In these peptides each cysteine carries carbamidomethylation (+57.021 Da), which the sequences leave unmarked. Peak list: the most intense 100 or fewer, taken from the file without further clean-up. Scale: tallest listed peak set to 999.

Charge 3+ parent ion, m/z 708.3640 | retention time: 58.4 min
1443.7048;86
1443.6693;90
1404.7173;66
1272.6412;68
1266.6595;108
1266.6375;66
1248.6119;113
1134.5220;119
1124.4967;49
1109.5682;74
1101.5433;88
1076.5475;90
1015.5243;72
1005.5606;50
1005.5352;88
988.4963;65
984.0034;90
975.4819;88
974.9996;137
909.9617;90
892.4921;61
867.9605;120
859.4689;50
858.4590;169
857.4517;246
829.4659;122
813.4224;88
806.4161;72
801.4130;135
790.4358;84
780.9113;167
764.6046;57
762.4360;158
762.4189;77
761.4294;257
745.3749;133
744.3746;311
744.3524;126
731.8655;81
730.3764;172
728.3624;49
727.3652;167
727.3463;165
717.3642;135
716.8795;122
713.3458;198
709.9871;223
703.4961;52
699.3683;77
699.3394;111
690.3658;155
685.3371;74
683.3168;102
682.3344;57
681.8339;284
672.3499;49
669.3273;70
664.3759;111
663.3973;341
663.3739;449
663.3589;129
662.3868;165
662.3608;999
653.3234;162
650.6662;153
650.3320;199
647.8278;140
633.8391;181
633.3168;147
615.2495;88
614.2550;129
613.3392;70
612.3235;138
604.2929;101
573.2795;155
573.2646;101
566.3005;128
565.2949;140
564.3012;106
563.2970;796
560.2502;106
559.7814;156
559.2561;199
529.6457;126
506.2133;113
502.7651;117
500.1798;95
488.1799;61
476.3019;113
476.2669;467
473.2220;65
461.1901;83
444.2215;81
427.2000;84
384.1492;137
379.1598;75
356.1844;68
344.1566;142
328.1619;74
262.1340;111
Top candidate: GVMTNQIIFNNEVVSPGFR as its M+1 isotope, probability 85%
Elemental formula: C94H148N26O28S | Explained intensity: 38% | Measured neutral mass: 2122.070 Da (M+1 peak)
Peak assignments: 476.2669 y4+, 563.2970 y5+, 662.3608 y6+, 761.4294 y7+, 502.7651 y9++, 559.7814 y10++, 633.3168 y11++, 612.3235 y16+++, 744.3746 b7+, 857.4517 b8+, 1248.6119 y11-NH3+, 801.4130 y14-H2O++, 974.9996 y17-NH3++, 614.2550 b6-NH3+, 727.3463 b7-NH3+, 1101.5433 b10-NH3+, 1443.7048 b13-NH3+, 344.1566 internal TNQ, 564.3012 y5+ iso1, 663.3589 y6+ iso1, 745.3749 b7+ iso1, 762.4360 y7+ iso1, 858.4590 b8+ iso1, 859.4689 b8+ iso2

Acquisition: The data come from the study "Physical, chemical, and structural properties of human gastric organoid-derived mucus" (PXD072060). The study's record names Homo sapiens and Sus scrofa domesticus. The sample was digested using trypsin. The instrument used was Bruker Daltonics timsTOF series.